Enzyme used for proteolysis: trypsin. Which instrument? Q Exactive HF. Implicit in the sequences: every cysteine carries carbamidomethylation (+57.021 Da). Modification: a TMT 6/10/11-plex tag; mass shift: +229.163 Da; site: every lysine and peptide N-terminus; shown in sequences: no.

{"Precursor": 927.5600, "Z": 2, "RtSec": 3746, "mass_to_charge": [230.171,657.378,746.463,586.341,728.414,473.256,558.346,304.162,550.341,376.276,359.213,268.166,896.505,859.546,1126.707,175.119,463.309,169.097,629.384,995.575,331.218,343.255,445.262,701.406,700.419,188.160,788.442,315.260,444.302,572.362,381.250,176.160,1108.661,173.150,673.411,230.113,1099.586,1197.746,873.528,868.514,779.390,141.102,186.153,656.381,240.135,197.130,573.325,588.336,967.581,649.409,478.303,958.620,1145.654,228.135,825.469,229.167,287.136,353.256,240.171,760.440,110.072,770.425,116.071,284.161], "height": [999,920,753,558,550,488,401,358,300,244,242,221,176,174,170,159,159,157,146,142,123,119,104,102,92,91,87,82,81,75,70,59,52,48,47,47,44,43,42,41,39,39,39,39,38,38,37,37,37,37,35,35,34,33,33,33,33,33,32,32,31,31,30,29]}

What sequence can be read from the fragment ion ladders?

Precursor m/z = 927.5600, charge = 2+, neutral mass = 1853.105 Da.

Beginning at water plus a proton (19.018), read the y ions from the C-terminus:
y1 376.276: +357.258 = K(+229.16)
y2 463.309: +87.033 = S
y3 550.341: +87.032 = S
y4 649.409: +99.068 = V
y5 746.463: +97.054 = P
y6 859.546: +113.083 = L/I
y7 958.620: +99.074 = V
y9 1126.707: +168.087 = a gap consistent with A + P
y10 1197.746: +71.039 = A
From the end of the y ladder to the whole peptide (MH+): 656.37 = a stretch of undetermined residues

The b ions, taken from the N-terminus, build up from a proton (1.007):
b1 359.213: +358.206 = E with the terminal +229.16
b2 473.256: +114.043 = N
b3 586.341: +113.085 = L/I
b4 657.378: +71.037 = A
b5 728.414: +71.036 = A
b6 825.469: +97.055 = P
b7 896.505: +71.036 = A
b8 995.575: +99.070 = V
b9 1108.661: +113.086 = L/I

The spectrum is assigned to ENLAAPAVLPVSSK, calculated mass 1853.103 Da. The ladders do not distinguish L from I.

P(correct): 99%
Fragment matches:
m/z 141.102: internal AP-CO
m/z 169.097: internal AP
m/z 197.130: internal PV
m/z 228.135: internal NL
m/z 230.171: cleaved tag
m/z 240.135: internal AAP
m/z 268.166: internal PAV
m/z 284.161: internal PVS
m/z 331.218: a1
m/z 359.213: b1
m/z 376.276: y1
m/z 381.250: internal PAVL
m/z 445.262: a2
m/z 463.309: y2
m/z 473.256: b2
m/z 478.303: internal PAVLP
m/z 550.341: y3
m/z 558.346: a3
m/z 586.341: b3
m/z 629.384: a4
m/z 649.409: y4
m/z 657.378: b4
m/z 700.419: a5
m/z 728.414: b5
m/z 746.463: y5
m/z 825.469: b6
m/z 859.546: y6
m/z 868.514: a7
m/z 896.505: b7
m/z 958.620: y7
m/z 967.581: a8
m/z 995.575: b8
m/z 1108.661: b9
m/z 1126.707: y9
m/z 1197.746: y10